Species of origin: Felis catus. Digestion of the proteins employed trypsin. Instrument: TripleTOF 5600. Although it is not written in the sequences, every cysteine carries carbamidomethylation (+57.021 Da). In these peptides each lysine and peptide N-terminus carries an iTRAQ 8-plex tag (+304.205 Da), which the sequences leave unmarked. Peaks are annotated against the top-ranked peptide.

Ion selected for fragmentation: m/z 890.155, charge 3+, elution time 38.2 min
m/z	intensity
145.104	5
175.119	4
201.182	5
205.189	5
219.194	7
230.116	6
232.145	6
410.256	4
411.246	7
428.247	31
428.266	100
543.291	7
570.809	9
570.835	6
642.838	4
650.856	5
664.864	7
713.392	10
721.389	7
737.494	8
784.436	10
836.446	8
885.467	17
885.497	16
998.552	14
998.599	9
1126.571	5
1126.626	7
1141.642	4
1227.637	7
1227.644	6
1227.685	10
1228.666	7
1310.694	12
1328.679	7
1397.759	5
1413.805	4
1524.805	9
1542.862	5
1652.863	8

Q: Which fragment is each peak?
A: 175.119 y1 | 428.266 y4 | 543.291 y5 | 713.392 y7 | 784.436 y8 | 885.467 y9 | 998.552 y10 | 1126.626 y11 | 1227.685 y12 | 570.809 b5²⁺ | 1227.644 b6 | 664.864 b7²⁺ | 721.389 b8²⁺ | 1542.862 b9 | 1310.694 b7-H2O | 1524.805 b9-H2O | 1652.863 b10-H2O | 230.116 int TQ

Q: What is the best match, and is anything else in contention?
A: KACGDSTLTQITAGLDPVGR
Estimated probability: 0.99

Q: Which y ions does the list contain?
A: y1, y4, y5, y7, y8, y9, y10, y11 and y12.